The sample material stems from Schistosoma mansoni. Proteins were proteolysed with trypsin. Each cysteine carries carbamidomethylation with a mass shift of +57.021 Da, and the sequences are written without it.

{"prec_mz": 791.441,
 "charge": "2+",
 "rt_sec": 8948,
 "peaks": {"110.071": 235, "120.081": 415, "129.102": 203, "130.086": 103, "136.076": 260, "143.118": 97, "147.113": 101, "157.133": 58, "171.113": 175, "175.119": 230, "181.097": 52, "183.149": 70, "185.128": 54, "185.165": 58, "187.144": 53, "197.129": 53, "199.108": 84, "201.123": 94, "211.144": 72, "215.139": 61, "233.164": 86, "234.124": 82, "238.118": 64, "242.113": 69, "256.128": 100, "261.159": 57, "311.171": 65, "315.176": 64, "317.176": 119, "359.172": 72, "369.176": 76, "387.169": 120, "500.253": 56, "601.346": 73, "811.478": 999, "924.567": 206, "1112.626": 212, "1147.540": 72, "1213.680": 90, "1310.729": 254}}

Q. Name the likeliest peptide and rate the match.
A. GLTPTGMLPLGALAGGR
Match confidence: almost certain, 99%

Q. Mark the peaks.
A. 811.478 = y9, 1310.729 = y14, 175.119 = y1, 1112.626 = y12, 924.567 = y10, 171.113 = b2, 387.169 = internal PTGM, 256.128 = internal PTG, 143.118 = a2, 1213.680 = y13, 199.108 = internal TP, 601.346 = y7, 211.144 = internal LP, 183.149 = internal LP-CO, 238.118 = internal PTG-H2O, 215.139 = internal LT, 157.133 = internal AL-CO, 500.253 = internal PTGML, 185.128 = internal AL, 187.144 = internal LT-CO, 197.129 = internal LT-H2O, 181.097 = internal TP-H2O